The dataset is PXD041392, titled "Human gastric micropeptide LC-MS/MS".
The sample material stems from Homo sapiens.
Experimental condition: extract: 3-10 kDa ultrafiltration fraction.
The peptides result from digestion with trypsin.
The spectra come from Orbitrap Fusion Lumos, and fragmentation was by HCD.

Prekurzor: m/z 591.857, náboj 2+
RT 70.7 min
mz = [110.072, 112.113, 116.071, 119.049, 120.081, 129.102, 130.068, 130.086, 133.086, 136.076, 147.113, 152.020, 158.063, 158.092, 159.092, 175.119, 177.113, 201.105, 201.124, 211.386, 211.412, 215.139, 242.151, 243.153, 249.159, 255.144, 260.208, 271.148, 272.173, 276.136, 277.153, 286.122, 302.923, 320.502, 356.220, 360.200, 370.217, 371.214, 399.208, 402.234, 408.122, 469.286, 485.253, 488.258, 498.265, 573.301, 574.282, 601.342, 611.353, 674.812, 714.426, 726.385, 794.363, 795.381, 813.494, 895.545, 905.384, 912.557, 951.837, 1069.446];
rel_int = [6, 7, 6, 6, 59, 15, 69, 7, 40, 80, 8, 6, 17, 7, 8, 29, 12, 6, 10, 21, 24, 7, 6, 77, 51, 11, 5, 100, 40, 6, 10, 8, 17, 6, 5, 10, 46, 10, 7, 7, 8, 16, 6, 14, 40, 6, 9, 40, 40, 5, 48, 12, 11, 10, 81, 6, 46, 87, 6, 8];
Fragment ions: [(271.148, "b2"), (912.557, "y8"), (813.494, "y7"), (243.153, "a2"), (130.068, "a1"), (714.426, "y6"), (370.217, "b3"), (601.342, "y5"), (175.119, "y1"), (158.063, "b1"), (469.286, "b4"), (488.258, "y4"), (360.200, "y3"), (158.092, "y1-NH3"), (242.151, "int LQ"), (895.545, "y8-NH3")]
Likeliest peptide: (+26)-MLVVLLQANR 90%
PTMs: an acetaldehyde adduct on the N-terminus | Backbone bonds with an ion: 8 of 9 | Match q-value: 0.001 | Species: Homo sapiens